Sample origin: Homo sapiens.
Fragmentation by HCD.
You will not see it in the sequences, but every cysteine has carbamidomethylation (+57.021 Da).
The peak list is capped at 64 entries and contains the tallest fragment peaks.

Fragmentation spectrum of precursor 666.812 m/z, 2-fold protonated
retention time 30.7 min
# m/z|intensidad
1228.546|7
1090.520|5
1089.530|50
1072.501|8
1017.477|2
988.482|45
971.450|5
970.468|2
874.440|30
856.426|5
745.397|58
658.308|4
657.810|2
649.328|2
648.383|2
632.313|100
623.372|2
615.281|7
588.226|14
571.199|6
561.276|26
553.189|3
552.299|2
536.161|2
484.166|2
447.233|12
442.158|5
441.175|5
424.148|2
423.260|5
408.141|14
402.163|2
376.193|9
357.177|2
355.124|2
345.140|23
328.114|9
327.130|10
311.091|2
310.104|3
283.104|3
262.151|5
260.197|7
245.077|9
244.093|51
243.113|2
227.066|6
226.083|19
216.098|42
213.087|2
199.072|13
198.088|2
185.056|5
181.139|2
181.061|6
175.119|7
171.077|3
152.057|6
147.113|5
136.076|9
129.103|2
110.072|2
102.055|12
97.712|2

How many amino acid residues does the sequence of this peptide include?
12 residues in total.

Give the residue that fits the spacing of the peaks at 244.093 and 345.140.
Gap: 101.047 | Match: threonine (T) | Residue mass: 101.048

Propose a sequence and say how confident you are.
NETNEIANANSR
Assignment confidence: 99%

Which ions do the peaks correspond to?
y1 175.12; y2 262.15; y3 376.19; y4 447.23; y5 561.28; y6 632.31; y7 745.40; y8 874.44; y9 988.48; y10 1089.53; b2 244.09; b3 345.14; b5 588.23; y6-NH3 615.28; y8-H2O 856.43; y9-H2O 970.47; y9-NH3 971.45; y10-NH3 1072.50; b2-H2O 226.08; b2-NH3 227.07; b3-H2O 327.13; b3-NH3 328.11; b4-H2O 441.18; b4-NH3 442.16; b5-NH3 571.20; a2 216.10; p-H2O++ 657.81; int(NEI) 357.18; immonium E 102.06